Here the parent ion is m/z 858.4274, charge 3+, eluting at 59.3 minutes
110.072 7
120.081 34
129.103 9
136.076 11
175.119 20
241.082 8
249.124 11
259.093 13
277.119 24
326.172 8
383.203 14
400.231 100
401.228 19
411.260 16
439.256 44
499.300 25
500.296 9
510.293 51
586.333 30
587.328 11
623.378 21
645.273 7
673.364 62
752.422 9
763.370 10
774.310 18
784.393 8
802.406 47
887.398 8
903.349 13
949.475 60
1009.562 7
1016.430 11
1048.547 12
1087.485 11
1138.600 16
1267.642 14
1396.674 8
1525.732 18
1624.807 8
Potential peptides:
- [Gln->pyro-Glu]-QTLLALEKEEEEEVFESSVPQR, 0.99
Formula: C112H177N27O42; Theoretical neutral mass: 2572.2544 Da; Precursor mass error: +2.3 ppm; Share of listed intensity explained: 83%; Cleavages seen: 16 of 21; Taxon: Homo sapiens; Residues whose order the peaks leave open: Q1-L3, K8-E9, P20-Q21
Fragment assignments:
  120.081 imm. F
  175.119 y1
  241.082 internal-EE-H2O
  249.124 internal-FE-CO
  259.093 internal-EE
  277.119 internal-FE
  326.172 b3
  383.203 y3-NH3
  400.231 y3
  411.260 a4
  439.256 b4
  499.300 y4
  510.293 b5
  586.333 y5
  623.378 b6
  673.364 y6
  752.422 b7
  763.370 b13++
  784.393 y7-H2O
  802.406 y7
  949.475 y8
  1009.562 b9
  1048.547 y9
  1138.600 b10
  1267.642 b11
  1525.732 b13
  1624.807 b14

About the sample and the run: The specimen is from Homo sapiens. Proteolysis: trypsin. The fragments were produced by HCD.